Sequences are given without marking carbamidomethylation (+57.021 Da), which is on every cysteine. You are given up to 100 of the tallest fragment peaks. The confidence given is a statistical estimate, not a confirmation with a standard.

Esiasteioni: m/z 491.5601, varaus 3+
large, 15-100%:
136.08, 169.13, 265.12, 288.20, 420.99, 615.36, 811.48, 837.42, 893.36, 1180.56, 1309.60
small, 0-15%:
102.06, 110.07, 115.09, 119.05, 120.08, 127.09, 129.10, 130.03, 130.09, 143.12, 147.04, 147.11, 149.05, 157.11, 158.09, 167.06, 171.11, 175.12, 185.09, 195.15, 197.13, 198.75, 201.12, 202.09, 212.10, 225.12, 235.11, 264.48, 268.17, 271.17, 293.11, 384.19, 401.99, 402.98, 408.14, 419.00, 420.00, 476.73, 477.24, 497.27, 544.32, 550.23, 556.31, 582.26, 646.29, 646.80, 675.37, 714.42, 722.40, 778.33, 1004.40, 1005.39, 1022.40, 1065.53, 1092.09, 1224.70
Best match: YEDLDDRYDLR
ID confidence: 99%
Formula: C63H93N17O24 | Theoretical neutral mass: 1471.6579 Da | Error: +0.4 ppm | Bond coverage: 8 of 10 | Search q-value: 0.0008 | Protein match: Glucans biosynthesis protein G (opgG, Q9HUA5) | Taxon: Pseudomonas aeruginosa | Stretches of unproven order: R7-D9
Peak assignments:
102.06	imm(E)
136.08	imm(Y)
157.11	y1-H2O
158.09	y1-NH3
175.12	y1
265.12	a2
271.17	y2-NH3
288.20	y2
293.11	b2
408.14	b3
476.73	y7^2
550.23	int. DDRY
646.29	y10-H2O^2
722.40	y5
837.42	y6
1065.53	y8
1180.56	y9
1309.60	y10

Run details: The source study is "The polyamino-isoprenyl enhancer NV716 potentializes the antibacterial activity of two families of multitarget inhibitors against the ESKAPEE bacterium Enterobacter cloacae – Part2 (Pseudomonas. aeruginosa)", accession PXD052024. The sample under study is from Pseudomonas aeruginosa BWHPSA046. Experimental condition: strain: PAO1; material: total cell lysate; extract: streptavidin enrichment of desthiobiotin-clicked proteins. Digestion enzyme: trypsin. The spectra were recorded on Q Exactive Plus. The software merged each recognised isotope cluster into one peak at charge 1.